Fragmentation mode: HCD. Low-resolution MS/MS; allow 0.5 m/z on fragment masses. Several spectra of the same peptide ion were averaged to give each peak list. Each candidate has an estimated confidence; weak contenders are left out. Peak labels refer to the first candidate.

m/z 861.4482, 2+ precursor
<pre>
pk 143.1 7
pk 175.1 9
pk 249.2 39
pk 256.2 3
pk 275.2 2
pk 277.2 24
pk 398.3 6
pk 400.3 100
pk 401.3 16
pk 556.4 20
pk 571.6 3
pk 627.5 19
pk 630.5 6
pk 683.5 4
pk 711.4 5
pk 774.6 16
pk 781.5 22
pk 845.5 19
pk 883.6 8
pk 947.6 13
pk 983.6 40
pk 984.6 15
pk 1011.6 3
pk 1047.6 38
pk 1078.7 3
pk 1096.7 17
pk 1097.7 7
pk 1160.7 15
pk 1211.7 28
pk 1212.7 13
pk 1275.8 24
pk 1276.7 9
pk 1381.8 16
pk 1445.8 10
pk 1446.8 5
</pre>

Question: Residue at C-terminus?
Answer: R, that is, arginine.

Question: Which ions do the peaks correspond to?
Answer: {"175.1": "y1", "400.3": "y4", "556.4": "y6", "627.5": "y7", "774.6": "y8", "845.5": "y9", "1047.6": "y11", "1160.7": "y12", "1275.8": "y13", "1445.8": "y15", "277.2": "b2", "1078.7": "b10-NH3", "249.2": "a2", "401.3": "y4 isotope", "1276.7": "y13 isotope", "1446.8": "y15 isotope"}

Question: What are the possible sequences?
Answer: YLGLDLTTAM(ox)AGVPAGR
ID confidence: firm

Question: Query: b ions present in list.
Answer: b2.